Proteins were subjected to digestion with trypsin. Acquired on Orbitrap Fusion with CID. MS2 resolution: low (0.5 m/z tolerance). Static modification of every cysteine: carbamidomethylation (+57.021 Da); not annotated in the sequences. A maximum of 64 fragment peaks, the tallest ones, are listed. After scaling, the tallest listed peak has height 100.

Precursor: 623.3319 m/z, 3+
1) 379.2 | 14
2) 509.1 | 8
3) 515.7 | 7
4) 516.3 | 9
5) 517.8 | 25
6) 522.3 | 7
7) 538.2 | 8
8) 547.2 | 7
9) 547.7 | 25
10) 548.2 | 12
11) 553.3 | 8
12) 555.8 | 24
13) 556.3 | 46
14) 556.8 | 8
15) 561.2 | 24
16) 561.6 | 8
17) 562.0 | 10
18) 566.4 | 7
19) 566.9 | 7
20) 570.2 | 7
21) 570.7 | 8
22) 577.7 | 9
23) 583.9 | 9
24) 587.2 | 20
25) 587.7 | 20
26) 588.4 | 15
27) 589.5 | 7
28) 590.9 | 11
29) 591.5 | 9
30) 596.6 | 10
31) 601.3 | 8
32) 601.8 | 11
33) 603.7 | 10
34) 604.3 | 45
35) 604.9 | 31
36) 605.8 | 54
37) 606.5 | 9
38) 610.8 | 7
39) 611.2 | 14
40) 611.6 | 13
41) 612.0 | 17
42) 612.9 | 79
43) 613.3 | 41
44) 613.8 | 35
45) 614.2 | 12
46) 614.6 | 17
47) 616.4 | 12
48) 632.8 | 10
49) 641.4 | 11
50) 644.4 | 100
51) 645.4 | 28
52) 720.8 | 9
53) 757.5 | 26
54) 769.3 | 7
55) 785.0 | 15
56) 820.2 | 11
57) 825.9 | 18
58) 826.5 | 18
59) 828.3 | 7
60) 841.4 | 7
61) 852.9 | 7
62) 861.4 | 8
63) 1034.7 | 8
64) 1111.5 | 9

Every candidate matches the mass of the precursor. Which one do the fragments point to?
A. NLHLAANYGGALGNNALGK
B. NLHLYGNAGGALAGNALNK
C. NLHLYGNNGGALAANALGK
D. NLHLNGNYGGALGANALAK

Answer: D

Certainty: 99%
Peak identities: 516.3 = y5, 587.2 = y6, 644.4 = y7, 757.5 = y8, 379.2 = y8++, 828.3 = y9, 553.3 = y12++, 1111.5 = b11, 556.3 = b11++, 612.9 = b12++, 641.4 = b13++, 769.3 = b16++, 825.9 = b17++, 861.4 = b18++, 547.2 = b11-H2O++, 645.4 = y7 M+1